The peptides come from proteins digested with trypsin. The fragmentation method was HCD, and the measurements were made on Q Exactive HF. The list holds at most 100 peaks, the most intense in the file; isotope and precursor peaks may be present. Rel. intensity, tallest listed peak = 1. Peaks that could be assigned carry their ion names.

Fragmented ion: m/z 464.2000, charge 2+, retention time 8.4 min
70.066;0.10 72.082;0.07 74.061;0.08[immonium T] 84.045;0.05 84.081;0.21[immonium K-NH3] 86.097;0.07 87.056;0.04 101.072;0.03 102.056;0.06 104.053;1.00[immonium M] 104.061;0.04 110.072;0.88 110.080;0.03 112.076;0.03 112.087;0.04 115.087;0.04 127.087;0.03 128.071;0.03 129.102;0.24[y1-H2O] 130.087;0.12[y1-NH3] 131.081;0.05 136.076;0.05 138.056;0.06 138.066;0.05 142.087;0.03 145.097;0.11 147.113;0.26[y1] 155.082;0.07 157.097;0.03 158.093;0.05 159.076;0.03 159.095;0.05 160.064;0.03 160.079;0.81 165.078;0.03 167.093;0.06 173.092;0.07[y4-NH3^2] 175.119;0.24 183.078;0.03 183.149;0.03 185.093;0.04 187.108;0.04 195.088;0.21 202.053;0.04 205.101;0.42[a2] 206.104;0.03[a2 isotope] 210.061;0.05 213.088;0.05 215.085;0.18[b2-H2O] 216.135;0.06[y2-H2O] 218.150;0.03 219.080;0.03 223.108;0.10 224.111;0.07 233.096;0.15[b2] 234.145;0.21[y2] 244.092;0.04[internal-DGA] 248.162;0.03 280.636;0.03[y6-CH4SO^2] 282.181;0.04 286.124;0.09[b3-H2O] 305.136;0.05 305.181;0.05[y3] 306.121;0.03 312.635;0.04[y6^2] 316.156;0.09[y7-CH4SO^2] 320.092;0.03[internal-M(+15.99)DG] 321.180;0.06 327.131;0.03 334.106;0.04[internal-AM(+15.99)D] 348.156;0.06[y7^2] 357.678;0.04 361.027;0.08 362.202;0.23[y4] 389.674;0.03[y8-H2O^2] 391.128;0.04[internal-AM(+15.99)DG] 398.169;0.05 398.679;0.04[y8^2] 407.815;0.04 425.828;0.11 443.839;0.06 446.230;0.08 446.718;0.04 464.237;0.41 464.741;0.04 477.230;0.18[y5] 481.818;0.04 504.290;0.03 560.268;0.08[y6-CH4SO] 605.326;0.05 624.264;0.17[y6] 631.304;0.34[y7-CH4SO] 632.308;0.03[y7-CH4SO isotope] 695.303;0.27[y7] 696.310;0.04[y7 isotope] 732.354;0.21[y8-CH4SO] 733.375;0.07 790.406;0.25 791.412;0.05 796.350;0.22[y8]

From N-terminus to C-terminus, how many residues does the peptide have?
A total of 9 residues.

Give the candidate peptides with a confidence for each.
MTAM(+15.99)DGASK
Match confidence: 99%
Not ruled out: none

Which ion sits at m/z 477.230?
The ion y5 gives the peak at m/z 477.230; it corresponds to the last 5 residues (DGASK), charge 1+.

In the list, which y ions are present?
y1, y2, y3, y4, y5, y6, y7 and y8.

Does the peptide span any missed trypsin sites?
None present.

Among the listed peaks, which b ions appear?
b2.